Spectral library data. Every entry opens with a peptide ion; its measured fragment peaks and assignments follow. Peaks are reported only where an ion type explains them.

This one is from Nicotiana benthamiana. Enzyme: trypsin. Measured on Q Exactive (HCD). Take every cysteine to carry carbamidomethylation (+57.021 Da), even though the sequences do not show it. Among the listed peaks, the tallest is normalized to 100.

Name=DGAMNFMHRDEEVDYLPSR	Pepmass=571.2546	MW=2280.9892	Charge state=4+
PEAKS
- 173.055 (8) <b2>;
- 175.118 (17) <y1>;
- 180.105 (9) <y3 2+>;
- 185.093 (2) <internal PS>;
- 228.135 (3) <y4-NH3 2+>;
- 244.092 (8) <b3>;
- 245.125 (2) <y2-NH3>;
- 246.091 (2) <internal MN>;
- 262.150 (8) <y2>;
- 341.189 (7) <y3-H2O>;
- 342.173 (6) <y3-NH3>;
- 359.203 (100) <y3>;
- 472.288 (9) <y4>;
- 635.350 (8) <y5>;
- 652.753 (3) <b11 2+>;
- 708.272 (2) <b12-H2O 2+>;
- 708.773 (3) <b12-NH3 2+>;
- 717.279 (13) <b12 2+>;
- 750.375 (5) <y6>;
- 766.814 (12) <b13 2+>;
- 815.318 (7) <b14-H2O 2+>;
- 815.819 (10) <b14-NH3 2+>;
- 823.872 (3) <y13 2+>;
- 824.327 (68) <b14 2+>;
- 904.336 (2) <b8>;
- 905.858 (6) <b15 2+>;
- 906.356 (7) <b15 2+ 13C>;
- 1647.633 (3) <b14>
END
Posterior probability: 99%

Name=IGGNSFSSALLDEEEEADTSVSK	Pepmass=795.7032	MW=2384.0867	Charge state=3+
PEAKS
- 228.134 (35) <b3>;
- 234.144 (68) <y2>;
- 316.127 (20) <internal GGNS>;
- 333.211 (19) <y3>;
- 374.120 (24) <internal DEE>;
- 420.244 (42) <y4>;
- 521.292 (53) <y5>;
- 636.319 (75) <y6>;
- 707.355 (99) <y7>;
- 732.332 (34) <b8-H2O>;
- 803.369 (32) <b9-H2O>;
- 804.360 (31) <b9-NH3>;
- 818.387 (21) <y15 2+>;
- 821.376 (58) <b9>;
- 836.397 (100) <y8>;
- 916.450 (30) <b10-H2O>;
- 917.437 (34) <b10-NH3>;
- 934.459 (70) <b10>;
- 947.432 (23) <y9-H2O>;
- 965.443 (92) <y9>;
- 1029.519 (19) <b11-H2O>;
- 1030.504 (19) <b11-NH3>;
- 1047.541 (24) <b11>;
- 1094.487 (65) <y10>;
- 1162.563 (22) <b12>;
- 1223.525 (25) <y11>;
- 1338.555 (60) <y12>;
- 1451.645 (19) <y13>
END
Posterior probability: 99%

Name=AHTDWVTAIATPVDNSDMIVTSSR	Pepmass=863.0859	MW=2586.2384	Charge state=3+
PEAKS
- 159.091 (12) <Imm-W>;
- 169.133 (20) <internal PV-CO>;
- 173.092 (46) <internal TA>;
- 175.119 (20) <y1>;
- 197.128 (15) <internal PV>;
- 209.104 (11) <b2>;
- 312.154 (16) <internal PVD>;
- 397.186 (47) <b7-H2O 2+>;
- 432.703 (29) <b8-H2O 2+>;
- 450.230 (31) <y4>;
- 549.297 (33) <y5>;
- 662.383 (17) <y6>;
- 710.323 (32) <b6>;
- 710.839 (27) <y13 2+>;
- 776.404 (15) <y7-NH3>;
- 811.383 (19) <b7>;
- 882.406 (75) <b8>;
- 908.445 (21) <y8>;
- 995.487 (56) <b9>;
- 1066.538 (26) <b10>;
- 1109.523 (28) <y10>;
- 1149.575 (12) <b11-H2O>;
- 1150.568 (14) <b11-H2O 13C>;
- 1167.580 (22) <b11>;
- 1224.563 (45) <y11>;
- 1323.621 (19) <y12>;
- 1403.658 (14) <y13-NH3>;
- 1420.672 (100) <y13>;
- 1521.726 (20) <y14>;
- 1592.760 (12) <b15>
END
Posterior probability: 99%